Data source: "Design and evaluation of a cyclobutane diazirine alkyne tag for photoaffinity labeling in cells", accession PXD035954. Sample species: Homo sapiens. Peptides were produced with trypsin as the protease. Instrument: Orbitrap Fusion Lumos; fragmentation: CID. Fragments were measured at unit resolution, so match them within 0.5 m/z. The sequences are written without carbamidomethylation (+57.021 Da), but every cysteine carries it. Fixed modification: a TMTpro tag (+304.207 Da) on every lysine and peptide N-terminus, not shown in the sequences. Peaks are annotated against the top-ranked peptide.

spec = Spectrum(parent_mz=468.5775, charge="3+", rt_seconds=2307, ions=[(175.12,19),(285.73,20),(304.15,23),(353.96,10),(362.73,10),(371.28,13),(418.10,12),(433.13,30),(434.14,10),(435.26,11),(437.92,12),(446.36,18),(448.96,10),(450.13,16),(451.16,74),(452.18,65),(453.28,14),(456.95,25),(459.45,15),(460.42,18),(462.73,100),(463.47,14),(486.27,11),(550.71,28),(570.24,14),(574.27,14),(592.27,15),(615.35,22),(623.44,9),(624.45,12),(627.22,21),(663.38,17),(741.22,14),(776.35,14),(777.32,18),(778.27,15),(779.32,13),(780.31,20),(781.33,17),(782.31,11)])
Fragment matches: 175.12 y1; 285.73 y4 2+; 304.15 y2; 371.28 y6 2+; 433.13 y3; 434.14 y3 M+1; 450.13 y8 2+; 462.73 parent-H2O 3+; 486.27 b7 2+; 550.71 b8 2+; 570.24 y4; 574.27 b3-H2O; 592.27 b3; 615.35 b9 2+; 627.22 y5; 663.38 b4; 741.22 y6; 777.32 b5
Potential peptides:
1. LSSANGHEER	99%
Modifications: only the fixed ones
Formula: C51[13C]7H95N17[15N]2O21
Theoretical neutral mass: 1402.7125 Da
Matched intensity: 49%
Bond coverage: 8 of 9
From protein: RNA-binding protein 39 (RBM39, Q14498)
Species: Homo sapiens
Order taken from the database: L1-S2